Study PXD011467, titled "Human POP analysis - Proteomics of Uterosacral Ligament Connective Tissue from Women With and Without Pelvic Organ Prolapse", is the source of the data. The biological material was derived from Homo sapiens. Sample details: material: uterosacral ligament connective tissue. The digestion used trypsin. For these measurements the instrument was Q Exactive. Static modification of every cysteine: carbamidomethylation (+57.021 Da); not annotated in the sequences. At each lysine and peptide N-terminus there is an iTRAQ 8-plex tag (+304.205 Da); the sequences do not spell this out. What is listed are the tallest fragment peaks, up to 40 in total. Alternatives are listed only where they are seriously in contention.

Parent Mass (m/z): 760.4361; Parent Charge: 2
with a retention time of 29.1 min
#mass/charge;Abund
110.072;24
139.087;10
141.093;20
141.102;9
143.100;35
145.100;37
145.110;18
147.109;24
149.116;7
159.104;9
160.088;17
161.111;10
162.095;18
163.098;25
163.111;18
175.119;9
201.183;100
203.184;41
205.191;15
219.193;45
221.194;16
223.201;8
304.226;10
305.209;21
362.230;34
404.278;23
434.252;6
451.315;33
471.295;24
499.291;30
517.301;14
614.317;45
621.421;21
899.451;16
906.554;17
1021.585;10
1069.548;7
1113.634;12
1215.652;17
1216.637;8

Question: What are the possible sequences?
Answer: {"GHN(deam)GLDGLK": "confident, 99%"}

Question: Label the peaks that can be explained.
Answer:
* 451.32 = y(1)
* 621.42 = y(3)
* 906.55 = y(6)
* 1021.59 = y(7)
* 362.23 = b(1)
* 499.29 = b(2)
* 614.32 = b(3)
* 899.45 = b(6)
* 1069.55 = b(8)
* 471.30 = a(2)
* 110.07 = imm H
* 305.21 = intact tag